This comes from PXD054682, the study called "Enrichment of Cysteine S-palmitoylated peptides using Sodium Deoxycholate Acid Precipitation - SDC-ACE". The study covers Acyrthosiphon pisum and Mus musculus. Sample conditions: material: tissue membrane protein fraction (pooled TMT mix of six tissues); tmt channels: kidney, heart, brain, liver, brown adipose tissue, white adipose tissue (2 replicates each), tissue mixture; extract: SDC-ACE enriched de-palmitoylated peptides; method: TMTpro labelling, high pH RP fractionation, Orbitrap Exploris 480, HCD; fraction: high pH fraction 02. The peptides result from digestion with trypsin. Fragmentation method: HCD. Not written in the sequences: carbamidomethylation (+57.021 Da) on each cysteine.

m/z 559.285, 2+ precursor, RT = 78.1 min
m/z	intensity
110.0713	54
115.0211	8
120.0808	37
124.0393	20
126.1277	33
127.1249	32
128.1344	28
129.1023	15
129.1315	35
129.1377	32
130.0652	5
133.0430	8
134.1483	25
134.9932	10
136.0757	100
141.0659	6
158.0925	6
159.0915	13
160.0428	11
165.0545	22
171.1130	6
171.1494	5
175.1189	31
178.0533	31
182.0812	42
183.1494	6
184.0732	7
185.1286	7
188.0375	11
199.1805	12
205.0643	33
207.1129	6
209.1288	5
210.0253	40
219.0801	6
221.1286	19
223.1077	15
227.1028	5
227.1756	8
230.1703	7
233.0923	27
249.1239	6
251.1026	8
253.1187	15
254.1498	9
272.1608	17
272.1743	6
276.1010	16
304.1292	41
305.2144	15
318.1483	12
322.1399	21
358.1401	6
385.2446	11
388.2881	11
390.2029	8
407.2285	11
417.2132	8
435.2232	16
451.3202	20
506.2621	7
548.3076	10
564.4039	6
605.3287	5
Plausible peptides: {"YSALIIGM[Oxidation]AY": 0.99}
Mods: oxidation on M8
Monoisotopic mass: 1116.5525 Da
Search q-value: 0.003
Protein: ATP synthase F(0) complex subunit e, mitochondrial (Atp5me, Q06185)
Location: 16-25
Species: Mus musculus
Order taken from the database: Y1-S2, I6-M8
Fragment assignments:
110.0713	54	?
115.0211	8	?
120.0808	37	?
124.0393	20	?
126.1277	33	?
127.1249	32	?
128.1344	28	?
129.1023	15	?
129.1315	35	?
129.1377	32	?
130.0652	5	?
133.0430	8	?
134.1483	25	?
134.9932	10	?
136.0757	100	immonium Y
141.0659	6	?
158.0925	6	?
159.0915	13	?
160.0428	11	?
165.0545	22	?
171.1130	6	?
171.1494	5	?
175.1189	31	?
178.0533	31	?
182.0812	42	y1
183.1494	6	?
184.0732	7	?
185.1286	7	?
188.0375	11	?
199.1805	12	?
205.0643	33	?
207.1129	6	?
209.1288	5	?
210.0253	40	?
219.0801	6	?
221.1286	19	?
223.1077	15	a2
227.1028	5	?
227.1756	8	?
230.1703	7	?
233.0923	27	b2-H2O
249.1239	6	?
251.1026	8	b2
253.1187	15	y2
254.1498	9	internal-SAL-H2O
272.1608	17	internal-SAL
272.1743	6	?
276.1010	16	internal-GM[Oxidation]A
304.1292	41	b3-H2O
305.2144	15	?
318.1483	12	internal-IGM[Oxidation]
322.1399	21	b3
358.1401	6	?
385.2446	11	internal-SALI
388.2881	11	?
390.2029	8	?
407.2285	11	a4
417.2132	8	b4-H2O
435.2232	16	b4
451.3202	20	?
506.2621	7	y5-CH4SO
548.3076	10	b5
564.4039	6	?
605.3287	5	?